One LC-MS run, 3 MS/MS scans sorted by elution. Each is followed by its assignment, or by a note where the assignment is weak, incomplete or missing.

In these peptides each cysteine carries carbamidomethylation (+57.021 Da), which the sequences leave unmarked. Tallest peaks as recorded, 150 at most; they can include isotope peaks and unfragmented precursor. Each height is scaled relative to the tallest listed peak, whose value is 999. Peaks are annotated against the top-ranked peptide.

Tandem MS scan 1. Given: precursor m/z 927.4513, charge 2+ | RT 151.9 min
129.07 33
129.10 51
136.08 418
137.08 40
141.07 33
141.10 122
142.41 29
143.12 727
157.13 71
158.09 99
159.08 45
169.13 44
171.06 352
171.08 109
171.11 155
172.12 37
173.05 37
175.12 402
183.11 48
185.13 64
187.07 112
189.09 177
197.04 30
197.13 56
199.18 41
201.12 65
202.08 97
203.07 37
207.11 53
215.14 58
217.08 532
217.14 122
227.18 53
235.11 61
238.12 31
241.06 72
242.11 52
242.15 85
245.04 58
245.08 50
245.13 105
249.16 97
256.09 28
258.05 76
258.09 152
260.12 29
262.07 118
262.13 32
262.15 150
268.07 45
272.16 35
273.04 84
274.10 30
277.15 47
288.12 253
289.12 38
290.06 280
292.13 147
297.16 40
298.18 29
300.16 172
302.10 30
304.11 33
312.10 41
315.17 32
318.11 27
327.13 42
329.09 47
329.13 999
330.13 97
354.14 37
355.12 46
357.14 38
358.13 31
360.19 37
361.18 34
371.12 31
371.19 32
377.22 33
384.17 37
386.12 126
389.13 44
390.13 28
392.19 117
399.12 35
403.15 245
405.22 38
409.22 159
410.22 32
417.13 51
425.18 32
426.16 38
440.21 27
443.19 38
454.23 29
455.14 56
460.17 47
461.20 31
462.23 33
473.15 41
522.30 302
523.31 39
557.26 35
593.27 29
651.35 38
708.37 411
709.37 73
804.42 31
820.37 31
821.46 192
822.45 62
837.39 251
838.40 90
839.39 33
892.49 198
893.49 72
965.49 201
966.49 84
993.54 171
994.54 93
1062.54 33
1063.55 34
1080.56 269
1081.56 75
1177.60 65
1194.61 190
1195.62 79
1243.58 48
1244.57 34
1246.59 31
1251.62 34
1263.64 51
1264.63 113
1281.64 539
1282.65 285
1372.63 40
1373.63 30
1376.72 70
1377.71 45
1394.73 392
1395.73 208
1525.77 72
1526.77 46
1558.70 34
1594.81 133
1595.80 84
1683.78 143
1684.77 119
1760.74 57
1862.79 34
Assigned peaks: no assignments
Top candidate: no confident match
Neutral mass: 1852.888 Da

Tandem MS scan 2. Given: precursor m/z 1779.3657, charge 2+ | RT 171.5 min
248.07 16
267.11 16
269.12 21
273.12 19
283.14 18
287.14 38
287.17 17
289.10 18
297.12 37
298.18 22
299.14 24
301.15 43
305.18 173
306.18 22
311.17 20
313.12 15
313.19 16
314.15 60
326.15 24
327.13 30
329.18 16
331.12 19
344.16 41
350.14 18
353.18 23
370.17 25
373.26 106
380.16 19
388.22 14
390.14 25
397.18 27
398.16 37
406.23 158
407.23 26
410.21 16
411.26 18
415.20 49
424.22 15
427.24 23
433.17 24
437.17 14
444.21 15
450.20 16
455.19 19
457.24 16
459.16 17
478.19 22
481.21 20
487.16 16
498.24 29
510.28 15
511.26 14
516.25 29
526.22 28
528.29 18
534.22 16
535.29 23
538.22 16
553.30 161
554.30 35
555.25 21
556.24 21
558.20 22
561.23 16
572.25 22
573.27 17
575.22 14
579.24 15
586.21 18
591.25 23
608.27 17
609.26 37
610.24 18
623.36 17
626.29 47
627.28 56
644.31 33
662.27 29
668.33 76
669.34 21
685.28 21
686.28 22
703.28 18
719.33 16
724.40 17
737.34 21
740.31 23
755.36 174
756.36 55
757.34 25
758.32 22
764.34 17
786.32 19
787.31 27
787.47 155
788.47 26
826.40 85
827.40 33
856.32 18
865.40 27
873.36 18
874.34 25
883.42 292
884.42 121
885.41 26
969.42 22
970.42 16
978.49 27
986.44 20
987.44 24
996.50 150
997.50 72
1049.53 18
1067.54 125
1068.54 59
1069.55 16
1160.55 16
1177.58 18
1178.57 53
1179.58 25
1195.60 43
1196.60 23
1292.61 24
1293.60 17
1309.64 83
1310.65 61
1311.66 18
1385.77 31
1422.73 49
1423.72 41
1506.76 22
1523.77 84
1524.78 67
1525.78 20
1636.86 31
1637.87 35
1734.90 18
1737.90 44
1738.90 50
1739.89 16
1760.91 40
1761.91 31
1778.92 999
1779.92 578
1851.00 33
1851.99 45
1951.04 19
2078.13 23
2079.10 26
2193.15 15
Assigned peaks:
305.18,y3
406.23,y4
553.30,y5
668.33,y6
755.36,y7
826.40,y8
883.42,y9
996.50,y10
1067.54,y11
1195.60,y12
1309.64,y13
1422.73,y14
1523.77,y15
1636.86,y16
1737.90,y17
1851.00,y18
2078.13,y21
2193.15,y22
301.15,b3
415.20,b4
516.25,b5
644.31,b7
287.17,y3-H2O
388.22,y4-H2O
535.29,y5-H2O
865.40,y9-H2O
978.49,y10-H2O
1049.53,y11-H2O
1177.58,y12-H2O
1178.57,y12-NH3
1292.61,y13-NH3
283.14,b3-H2O
397.18,b4-H2O
398.16,b4-NH3
498.24,b5-H2O
556.24,b6-NH3
626.29,b7-H2O
627.28,b7-NH3
786.32,b8-H2O
787.31,b8-NH3
873.36,b9-H2O
874.34,b9-NH3
986.44,b10-H2O
248.07,internal CS
269.12,internal ANT-H2O
273.12,internal NTG
287.14,internal ANT
289.10,internal GAC
311.17,internal TLN-H2O
313.19,internal QAL
314.15,internal QAN
329.18,internal TLN
331.12,internal GASD
344.16,internal ANTG
350.14,internal SDF
390.14,internal TGAC
457.24,internal TLNQ
306.18,y3 iso1
407.23,y4 iso1
554.30,y5 iso1
756.36,y7 iso1
827.40,y8 iso1
884.42,y9 iso1
885.41,y9 iso2
987.44,b10-H2O iso1
997.50,y10 iso1
1068.54,y11 iso1
1069.55,y11 iso2
1179.58,y12-NH3 iso1
1196.60,y12 iso1
1310.65,y13 iso1
1311.66,y13 iso2
1423.72,y14 iso1
1524.78,y15 iso1
1525.78,y15 iso2
1637.87,y16 iso1
1738.90,y17 iso1
1851.99,y18 iso1
Top candidate: TQANTGACSISSDAN[+0.9840]GAVLTLTLNQALGASDFTTGK selected as M+1 85%
Matched intensity: 54% | Neutral mass: 3556.717 Da (M+1 peak)

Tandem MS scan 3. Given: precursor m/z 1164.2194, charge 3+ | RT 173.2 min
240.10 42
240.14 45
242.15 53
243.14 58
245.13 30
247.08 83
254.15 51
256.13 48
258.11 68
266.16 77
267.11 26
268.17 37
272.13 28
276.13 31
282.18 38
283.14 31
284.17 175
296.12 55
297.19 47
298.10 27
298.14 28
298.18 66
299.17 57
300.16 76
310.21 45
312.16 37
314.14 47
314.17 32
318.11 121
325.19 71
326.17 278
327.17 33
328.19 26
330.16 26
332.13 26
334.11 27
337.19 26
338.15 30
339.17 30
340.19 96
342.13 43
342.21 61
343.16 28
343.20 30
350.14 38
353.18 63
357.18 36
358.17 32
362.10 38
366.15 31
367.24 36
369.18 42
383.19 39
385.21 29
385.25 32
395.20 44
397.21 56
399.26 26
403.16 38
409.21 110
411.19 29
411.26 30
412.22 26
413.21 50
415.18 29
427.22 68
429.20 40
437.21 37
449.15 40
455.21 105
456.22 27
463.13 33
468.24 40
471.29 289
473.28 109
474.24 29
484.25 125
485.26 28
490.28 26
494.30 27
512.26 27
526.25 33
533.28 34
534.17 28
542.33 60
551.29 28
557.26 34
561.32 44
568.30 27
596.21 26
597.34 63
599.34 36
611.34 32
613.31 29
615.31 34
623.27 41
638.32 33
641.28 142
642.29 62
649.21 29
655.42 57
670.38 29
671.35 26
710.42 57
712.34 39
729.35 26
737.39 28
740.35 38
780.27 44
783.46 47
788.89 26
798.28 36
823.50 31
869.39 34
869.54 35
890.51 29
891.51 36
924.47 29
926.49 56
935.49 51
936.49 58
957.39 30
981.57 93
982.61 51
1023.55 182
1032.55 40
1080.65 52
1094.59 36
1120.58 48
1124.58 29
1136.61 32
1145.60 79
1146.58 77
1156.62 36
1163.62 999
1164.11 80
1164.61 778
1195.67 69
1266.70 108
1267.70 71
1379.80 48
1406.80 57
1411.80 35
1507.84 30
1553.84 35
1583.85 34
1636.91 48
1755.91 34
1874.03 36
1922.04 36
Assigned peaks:
284.17,y2
413.21,y3
484.25,y4
597.34,y5
299.17,y5++
710.42,y6
823.50,y7
981.57,y9
1080.65,y10
1195.67,y11
1266.70,y12
1379.80,y13
1507.84,y14
1636.91,y15
1922.04,y18
318.11,b3
449.15,b4
798.28,b7
266.16,y2-H2O
395.20,y3-H2O
780.27,b7-H2O
283.14,internal GQP
300.16,internal LAD
314.17,internal LEA
326.17,internal PDL
332.13,internal DSF-H2O
334.11,internal MDS
338.15,internal AEH
339.17,internal VEQ-H2O
350.14,internal DSF
357.18,internal VEQ
362.10,internal DMD
415.18,internal EADV
429.20,internal DLEA
455.21,internal PDLE
526.25,internal PDLEA
641.28,internal PDLEAD
456.22,internal PDLE iso1
1267.70,y12 iso1
Top candidate: AMDMDSFMGQPDLEADVEQLADVSALLIAEHK selected as M+1 85%
Matched intensity: 27% | Neutral mass: 3489.636 Da (M+1 peak)

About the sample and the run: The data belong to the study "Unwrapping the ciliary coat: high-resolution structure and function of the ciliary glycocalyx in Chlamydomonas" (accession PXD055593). The material is from Chlamydomonas reinhardtii. Sample details: strain: M32; genotype: wild type; material: isolated cilia. Enzyme used for proteolysis: trypsin. Instrument: Q Exactive HF (fragmentation by HCD).